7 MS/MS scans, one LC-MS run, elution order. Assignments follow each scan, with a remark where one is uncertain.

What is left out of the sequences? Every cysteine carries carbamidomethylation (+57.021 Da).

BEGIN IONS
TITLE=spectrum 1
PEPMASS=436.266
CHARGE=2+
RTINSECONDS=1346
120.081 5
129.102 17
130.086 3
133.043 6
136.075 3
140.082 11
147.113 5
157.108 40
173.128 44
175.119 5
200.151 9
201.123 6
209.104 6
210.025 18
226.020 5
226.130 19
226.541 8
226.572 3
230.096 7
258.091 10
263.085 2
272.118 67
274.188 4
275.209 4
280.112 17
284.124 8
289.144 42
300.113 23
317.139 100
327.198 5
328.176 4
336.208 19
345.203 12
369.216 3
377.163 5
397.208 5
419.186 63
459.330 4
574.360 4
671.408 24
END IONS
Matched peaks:
147.113 y1
275.209 y2
459.330 y4
574.360 y5
671.408 y6
336.208 y6²⁺
201.123 b2
129.102 y1-H2O
130.086 y1-NH3
173.128 a2
Assignment: SIPDALKK - 0.85
PTMs: none | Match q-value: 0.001 | Protein's organism: Fervidobacterium changbaicum | Residues whose order the peaks leave open: S1-I2, A5-L6

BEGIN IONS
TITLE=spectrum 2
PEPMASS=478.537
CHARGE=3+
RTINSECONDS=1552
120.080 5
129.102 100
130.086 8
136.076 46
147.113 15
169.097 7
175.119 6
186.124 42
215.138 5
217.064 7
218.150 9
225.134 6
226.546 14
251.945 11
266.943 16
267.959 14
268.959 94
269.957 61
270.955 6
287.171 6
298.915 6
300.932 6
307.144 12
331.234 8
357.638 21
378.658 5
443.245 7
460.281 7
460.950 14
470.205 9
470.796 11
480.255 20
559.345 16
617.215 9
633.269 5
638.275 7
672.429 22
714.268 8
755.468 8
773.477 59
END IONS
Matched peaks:
147.113 y1
307.144 y2
470.205 y3
633.269 y4
638.275 b5
129.102 y1-H2O
130.086 y1-NH3
136.076 imm Y
Assignment: M(ox)RGYNYYYCK - 0.90
PTMs: oxidation on M1 | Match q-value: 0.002 | Protein's organism: Fervidobacterium changbaicum | Residues whose order the peaks leave open: M1-N5

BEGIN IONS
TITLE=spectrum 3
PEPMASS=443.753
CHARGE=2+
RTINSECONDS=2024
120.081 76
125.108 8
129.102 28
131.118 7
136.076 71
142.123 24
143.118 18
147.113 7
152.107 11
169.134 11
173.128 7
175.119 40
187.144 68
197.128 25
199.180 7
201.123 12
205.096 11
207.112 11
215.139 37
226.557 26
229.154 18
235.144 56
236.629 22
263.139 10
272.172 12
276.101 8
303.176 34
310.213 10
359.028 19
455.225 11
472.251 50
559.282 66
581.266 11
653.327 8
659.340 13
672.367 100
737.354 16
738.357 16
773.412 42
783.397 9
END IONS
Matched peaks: nothing assigned
Assignment: unassigned

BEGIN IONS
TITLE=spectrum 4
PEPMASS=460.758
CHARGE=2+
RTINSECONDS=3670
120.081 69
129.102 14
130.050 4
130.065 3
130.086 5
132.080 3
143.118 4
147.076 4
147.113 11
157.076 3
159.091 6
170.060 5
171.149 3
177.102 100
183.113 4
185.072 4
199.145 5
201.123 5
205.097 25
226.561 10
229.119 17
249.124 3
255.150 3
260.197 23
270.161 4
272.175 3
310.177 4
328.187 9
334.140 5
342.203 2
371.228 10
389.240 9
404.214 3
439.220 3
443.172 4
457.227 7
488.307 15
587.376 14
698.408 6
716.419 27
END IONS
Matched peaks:
147.113 y1
260.197 y2
488.307 y4
587.376 y5
716.419 y6
205.097 b2
334.140 b3
129.102 y1-H2O
130.086 y1-NH3
698.408 y6-H2O
177.102 a2
201.123 int. EV-CO
229.119 int. EV
328.187 int. VDI
342.203 int. DIL
457.227 int. EVDI
120.081 imm F
Assignment: FGEVDILK - 0.85
PTMs: none | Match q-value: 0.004 | Residues whose order the peaks leave open: F1-G2, D5-I6

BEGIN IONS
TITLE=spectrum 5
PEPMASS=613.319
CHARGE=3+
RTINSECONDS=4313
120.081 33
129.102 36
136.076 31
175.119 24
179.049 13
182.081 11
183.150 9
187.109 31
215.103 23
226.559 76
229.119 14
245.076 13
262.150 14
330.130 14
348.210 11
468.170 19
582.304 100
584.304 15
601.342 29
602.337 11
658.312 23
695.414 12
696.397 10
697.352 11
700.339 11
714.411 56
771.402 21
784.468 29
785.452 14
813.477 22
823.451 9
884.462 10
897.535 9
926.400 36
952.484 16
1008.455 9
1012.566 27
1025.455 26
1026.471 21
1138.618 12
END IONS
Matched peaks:
175.119 y1
582.304 y4
926.400 y7
1025.455 y8
714.411 b7
813.477 b8
1008.455 y8-NH3
584.304 b6-NH3
696.397 b7-H2O
120.081 imm F
136.076 imm Y
Assignment: KSTGLNLVVNDDPFYR - 0.90
PTMs: none | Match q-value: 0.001 | Protein's organism: Fervidobacterium changbaicum | Residues whose order the peaks leave open: K1-L7, N10-D12, P13-Y15

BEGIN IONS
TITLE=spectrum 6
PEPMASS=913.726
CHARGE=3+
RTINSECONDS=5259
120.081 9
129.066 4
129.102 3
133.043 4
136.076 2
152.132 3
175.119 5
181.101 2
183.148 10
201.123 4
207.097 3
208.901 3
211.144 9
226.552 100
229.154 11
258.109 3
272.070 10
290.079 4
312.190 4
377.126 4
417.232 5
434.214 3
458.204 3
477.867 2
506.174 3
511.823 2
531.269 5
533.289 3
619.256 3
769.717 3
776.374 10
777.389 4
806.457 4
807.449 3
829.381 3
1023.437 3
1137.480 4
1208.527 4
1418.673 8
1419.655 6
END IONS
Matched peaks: nothing assigned
Assignment: no reliable match

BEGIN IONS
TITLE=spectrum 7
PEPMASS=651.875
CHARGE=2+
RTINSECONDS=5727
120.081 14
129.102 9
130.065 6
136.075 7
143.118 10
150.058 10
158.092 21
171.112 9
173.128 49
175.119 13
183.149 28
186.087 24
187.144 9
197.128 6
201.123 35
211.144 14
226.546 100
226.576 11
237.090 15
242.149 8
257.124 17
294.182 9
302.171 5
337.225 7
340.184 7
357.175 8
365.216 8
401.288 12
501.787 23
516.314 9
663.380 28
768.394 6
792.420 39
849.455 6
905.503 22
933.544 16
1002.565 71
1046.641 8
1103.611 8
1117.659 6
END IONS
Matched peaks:
294.182 y2
933.544 y9
1117.659 y11
186.087 b2
257.124 b3
129.102 y1-H2O
158.092 a2
120.081 imm F
Assignment: NAALGDIALGIFK - 0.75

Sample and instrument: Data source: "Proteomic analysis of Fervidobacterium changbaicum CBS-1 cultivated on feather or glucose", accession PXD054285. Taxonomy: Fervidobacterium changbaicum. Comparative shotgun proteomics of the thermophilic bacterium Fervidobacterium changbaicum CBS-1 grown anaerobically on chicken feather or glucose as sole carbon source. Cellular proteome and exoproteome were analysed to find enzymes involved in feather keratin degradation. Peptides were produced with trypsin as the protease. What were the spectra measured on? Orbitrap Exploris 480.